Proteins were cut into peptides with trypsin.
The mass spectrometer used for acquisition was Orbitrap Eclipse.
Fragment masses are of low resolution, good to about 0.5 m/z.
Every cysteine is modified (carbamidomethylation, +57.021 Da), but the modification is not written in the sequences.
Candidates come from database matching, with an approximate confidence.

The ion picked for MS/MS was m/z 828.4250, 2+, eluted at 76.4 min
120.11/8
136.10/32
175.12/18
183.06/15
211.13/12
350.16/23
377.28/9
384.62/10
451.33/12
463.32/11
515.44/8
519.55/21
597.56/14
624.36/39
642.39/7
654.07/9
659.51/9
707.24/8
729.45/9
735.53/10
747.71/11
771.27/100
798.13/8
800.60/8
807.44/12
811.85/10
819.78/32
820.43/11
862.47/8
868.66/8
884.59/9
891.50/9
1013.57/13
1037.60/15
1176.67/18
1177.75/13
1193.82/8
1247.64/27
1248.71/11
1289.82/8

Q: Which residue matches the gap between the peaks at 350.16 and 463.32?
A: The interval measures 113.16 and matches leucine or isoleucine (L/I), residue mass 113.08.

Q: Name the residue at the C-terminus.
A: R, arginine.

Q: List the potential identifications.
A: DAYLYELESQLRR 0.99

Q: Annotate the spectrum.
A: 136.10 Y immonium | 175.12 y1 | 350.16 b3 | 451.33 y7^2 | 463.32 b4 | 597.56 y9^2 | 642.39 y5-NH3 | 654.07 y10^2 | 659.51 y5 | 735.53 y11^2 | 771.27 y12^2 | 819.78 p-H2O^2 | 868.66 b7 | 884.59 y7-NH3 | 1013.57 y8-NH3 | 1176.67 y9-NH3 | 1177.75 y9-NH3+i | 1193.82 y9 | 1289.82 y10-NH3

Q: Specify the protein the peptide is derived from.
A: Uncharacterized protein (TGME49_230340, S8GB40), residues 691 to 703.